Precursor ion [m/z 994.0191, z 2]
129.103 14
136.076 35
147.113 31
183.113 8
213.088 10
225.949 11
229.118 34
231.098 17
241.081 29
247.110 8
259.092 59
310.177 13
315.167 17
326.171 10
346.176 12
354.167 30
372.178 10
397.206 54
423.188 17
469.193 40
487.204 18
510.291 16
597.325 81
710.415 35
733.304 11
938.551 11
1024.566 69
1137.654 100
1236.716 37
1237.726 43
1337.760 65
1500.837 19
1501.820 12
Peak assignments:
147.113 → y1 +K
310.177 → y2 +Y
397.206 → y3 +S
510.291 → y4 +I
597.325 → y5 +S
710.415 → y6 +I
1024.566 → y9 +SNL
1137.654 → y10 +L
1236.716 → y11 +V
1337.760 → y12 +T
1500.837 → y13 +Y
259.092 → b2 +EE
372.178 → b3 +L
487.204 → b4 +D
129.103 → y1-18
241.081 → b2-18
354.167 → b3-18
469.193 → b4-18
733.304 → b6-18
231.098 → a2
229.118 → internal LD
315.167 → internal LSN
136.076 → Imm-Y
1237.726 → y11 13C
First choice: EELDYTVLSNLISISYK (prob. 99%)
Modifications: none
Precursor error: +2.0 ppm
Matched intensity: 90%
From protein: Aminopeptidase (LOC101250430, A0A3Q7HMJ3)
Organism: Solanum lycopersicum
Measured neutral mass: 1986.024 Da

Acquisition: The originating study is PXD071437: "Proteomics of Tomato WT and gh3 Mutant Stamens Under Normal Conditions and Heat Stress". The biological source of the sample is Solanum lycopersicum. The sample: strain: Micro-Tom; material: stamens from 10 mm floral buds. The digestion used trypsin. Spectrometer: Q Exactive.